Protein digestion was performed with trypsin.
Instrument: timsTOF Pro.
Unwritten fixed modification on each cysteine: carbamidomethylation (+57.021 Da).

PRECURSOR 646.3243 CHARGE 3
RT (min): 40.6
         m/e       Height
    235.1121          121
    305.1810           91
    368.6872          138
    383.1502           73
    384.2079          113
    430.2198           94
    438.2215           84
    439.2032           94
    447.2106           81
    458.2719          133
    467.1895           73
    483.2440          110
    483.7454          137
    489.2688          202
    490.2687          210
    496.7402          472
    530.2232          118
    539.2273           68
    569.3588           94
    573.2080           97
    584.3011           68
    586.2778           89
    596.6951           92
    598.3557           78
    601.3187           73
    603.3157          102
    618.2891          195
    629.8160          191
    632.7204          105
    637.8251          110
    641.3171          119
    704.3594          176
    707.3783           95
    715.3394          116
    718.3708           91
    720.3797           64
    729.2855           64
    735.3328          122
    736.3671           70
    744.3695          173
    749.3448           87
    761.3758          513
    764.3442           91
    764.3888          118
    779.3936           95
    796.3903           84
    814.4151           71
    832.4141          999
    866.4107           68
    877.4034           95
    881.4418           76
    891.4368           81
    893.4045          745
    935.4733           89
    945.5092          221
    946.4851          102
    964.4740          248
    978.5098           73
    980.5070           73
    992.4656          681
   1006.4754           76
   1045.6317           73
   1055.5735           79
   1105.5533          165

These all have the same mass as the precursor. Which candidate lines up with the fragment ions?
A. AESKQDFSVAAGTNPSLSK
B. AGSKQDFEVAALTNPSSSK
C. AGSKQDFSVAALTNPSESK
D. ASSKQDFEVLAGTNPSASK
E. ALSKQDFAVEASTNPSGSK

Select D (ASSKQDFEVLAGTNPSASK). Tally of matched b and y ions: 6 for A, 0 for B, 3 for C, 14 for D and 0 for E.

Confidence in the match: 99%
Interpreted peaks: y3 at 305.1810; y5 at 489.2688; y6 at 603.3157; y7 at 704.3594; y8 at 761.3758; y9 at 832.4141; y10 at 945.5092; y14²⁺ at 718.3708; b7 at 764.3442; b8 at 893.4045; b8²⁺ at 447.2106; b9 at 992.4656; b9²⁺ at 496.7402; b10 at 1105.5533; y6-NH3 at 586.2778; y9-H2O at 814.4151; y17-NH3²⁺ at 881.4418; b15-H2O²⁺ at 764.3888; a7 at 736.3671; a9 at 964.4740